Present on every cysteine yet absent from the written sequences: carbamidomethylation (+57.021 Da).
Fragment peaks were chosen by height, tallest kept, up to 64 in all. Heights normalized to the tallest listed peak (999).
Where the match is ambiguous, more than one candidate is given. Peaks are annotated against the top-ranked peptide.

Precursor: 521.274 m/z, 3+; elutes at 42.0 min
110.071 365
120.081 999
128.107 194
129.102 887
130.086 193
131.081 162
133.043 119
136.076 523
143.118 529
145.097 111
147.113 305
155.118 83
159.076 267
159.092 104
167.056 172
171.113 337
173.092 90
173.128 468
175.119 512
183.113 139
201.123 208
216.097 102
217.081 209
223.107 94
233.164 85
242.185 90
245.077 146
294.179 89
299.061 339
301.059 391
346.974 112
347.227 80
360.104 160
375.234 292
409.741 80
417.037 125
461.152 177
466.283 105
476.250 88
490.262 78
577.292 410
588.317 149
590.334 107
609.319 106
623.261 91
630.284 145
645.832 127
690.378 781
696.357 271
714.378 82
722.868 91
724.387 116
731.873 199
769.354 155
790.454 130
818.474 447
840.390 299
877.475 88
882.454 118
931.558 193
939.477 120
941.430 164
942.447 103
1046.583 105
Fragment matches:
175.119 → y1
375.234 → y3
490.262 → y4
577.292 → y5
690.378 → y6
818.474 → y7
409.741 → y7++
931.558 → y8
466.283 → y8++
1046.583 → y9
588.317 → y10++
645.832 → y11++
696.357 → y12++
731.873 → y13++
171.113 → b2
722.868 → y13-H2O++
143.118 → a2
360.104 → internal-DED
461.152 → internal-TDED
Likeliest peptide: VATDEDLKLSDTVR
Match probability: 99%
Mods: none | Elemental formula: C65H112N18O26 | Matched intensity: 35% | Bonds covered: 12 of 13 | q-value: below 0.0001 | Protein: Sorting nexin/Vps5-like C-terminal domain-containing protein (DPMN_098889, A0A9D4R6S2) | Location: 112-125 | Order taken from the database: T12-V13

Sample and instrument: Source species: Dreissena polymorpha. Proteins were subjected to digestion with trypsin. What were the spectra measured on? Q Exactive.